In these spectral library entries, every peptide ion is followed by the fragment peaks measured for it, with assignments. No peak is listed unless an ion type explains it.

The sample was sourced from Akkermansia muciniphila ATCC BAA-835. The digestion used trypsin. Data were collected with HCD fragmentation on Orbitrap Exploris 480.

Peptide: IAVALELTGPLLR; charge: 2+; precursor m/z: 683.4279
peak 102.055 I=0.07 [immonium E],
peak 143.118 I=0.07 [AV-CO internal],
peak 157.134 I=0.22 [a2],
peak 171.113 I=0.11 [AV internal],
peak 175.119 I=0.20 [y1],
peak 185.129 I=0.66 [b2],
peak 242.150 I=0.15 [AVA internal],
peak 243.132 I=0.06 [LE internal],
peak 284.197 I=0.36 [b3],
peak 314.172 I=0.08 [ALE internal],
peak 327.240 I=0.11 [a4],
peak 355.235 I=0.27 [b4],
peak 555.362 I=0.59 [y5],
peak 597.366 I=0.11 [b6],
peak 656.410 I=0.69 [y6],
peak 769.494 I=0.65 [y7],
peak 898.537 I=1.00 [y8],
peak 1011.621 I=0.67 [y9],
peak 1082.658 I=0.73 [y10],
peak 1181.727 I=0.20 [y11],
peak 1252.764 I=0.06 [y12]
Match confidence: 0.99